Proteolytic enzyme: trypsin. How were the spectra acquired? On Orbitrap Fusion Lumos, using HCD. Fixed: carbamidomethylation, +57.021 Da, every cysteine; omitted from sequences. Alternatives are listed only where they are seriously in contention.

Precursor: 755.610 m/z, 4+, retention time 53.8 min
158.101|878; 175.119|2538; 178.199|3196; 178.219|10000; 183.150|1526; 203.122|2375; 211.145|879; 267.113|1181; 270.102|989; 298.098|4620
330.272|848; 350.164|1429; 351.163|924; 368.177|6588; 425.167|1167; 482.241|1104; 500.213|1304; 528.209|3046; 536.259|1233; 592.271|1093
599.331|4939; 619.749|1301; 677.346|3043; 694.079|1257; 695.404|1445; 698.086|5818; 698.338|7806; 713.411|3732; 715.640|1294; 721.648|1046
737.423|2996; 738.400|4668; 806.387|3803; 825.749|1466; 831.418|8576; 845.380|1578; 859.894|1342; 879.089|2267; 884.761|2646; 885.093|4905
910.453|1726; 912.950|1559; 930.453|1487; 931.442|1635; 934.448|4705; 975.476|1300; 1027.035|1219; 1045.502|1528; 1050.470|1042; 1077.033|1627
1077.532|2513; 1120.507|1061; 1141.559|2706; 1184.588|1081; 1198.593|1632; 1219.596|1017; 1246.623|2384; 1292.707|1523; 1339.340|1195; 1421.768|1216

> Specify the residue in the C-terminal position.
Arginine, R.

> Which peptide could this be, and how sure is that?
* MVHCPIETQVLREPEEHQETQCIR (prob. 99%)

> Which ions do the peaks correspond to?
175.119 y1; 677.346 y5; 806.387 y6; 934.448 y7; 536.259 y8^2+; 912.950 y14^2+; 1077.033 y17^2+; 1141.559 y18^2+; 1246.623 y20^2+; 831.418 y20^3+; 884.761 y21^3+; 930.453 y22^3+; 698.086 y22^4+; 368.177 b3; 528.209 b4; 910.453 b15^2+; 592.271 y9-NH3^2+; 350.164 b3-H2O; 203.122 a2; 500.213 a4; 698.338 y22^4+ isotope; 885.093 y21^3+ isotope; 1077.532 y17^2+ isotope